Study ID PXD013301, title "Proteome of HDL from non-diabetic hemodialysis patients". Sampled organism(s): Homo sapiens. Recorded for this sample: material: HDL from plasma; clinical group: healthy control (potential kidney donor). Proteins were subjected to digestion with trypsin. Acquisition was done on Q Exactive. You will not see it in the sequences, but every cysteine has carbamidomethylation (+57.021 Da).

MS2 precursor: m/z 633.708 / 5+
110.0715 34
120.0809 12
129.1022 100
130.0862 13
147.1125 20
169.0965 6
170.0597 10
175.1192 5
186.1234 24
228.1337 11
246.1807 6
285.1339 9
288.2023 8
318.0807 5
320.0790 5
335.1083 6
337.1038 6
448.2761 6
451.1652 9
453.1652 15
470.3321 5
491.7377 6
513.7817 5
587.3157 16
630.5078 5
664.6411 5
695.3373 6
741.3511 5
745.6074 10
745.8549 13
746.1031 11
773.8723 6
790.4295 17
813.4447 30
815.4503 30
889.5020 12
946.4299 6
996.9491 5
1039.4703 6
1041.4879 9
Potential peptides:
1. GKW[Oxidation]ERPFEVKDTEEEDFHVDQVTTVK, probability 30%
Observed mass: 3163.504 Da
Fragment assignments:
110.0715 34 immonium H
120.0809 12 immonium F
129.1022 100 y1-H2O
130.0862 13 y1-NH3
147.1125 20 y1
169.0965 6 b2-NH3
170.0597 10 ?
175.1192 5 ?
186.1234 24 b2
228.1337 11 ?
246.1807 6 y2
285.1339 9 ?
288.2023 8 ?
318.0807 5 ?
320.0790 5 ?
335.1083 6 ?
337.1038 6 ?
448.2761 6 y4
451.1652 9 ?
453.1652 15 ?
470.3321 5 ?
491.7377 6 ?
513.7817 5 y9++
587.3157 16 y10++
630.5078 5 ?
664.6411 5 b16+++
695.3373 6 ?
741.3511 5 ?
745.6074 10 ?
745.8549 13 ?
746.1031 11 ?
773.8723 6 y13++
790.4295 17 y7
813.4447 30 ?
815.4503 30 ?
889.5020 12 y8
946.4299 6 y16++
996.9491 5 ?
1039.4703 6 ?
1041.4879 9 ?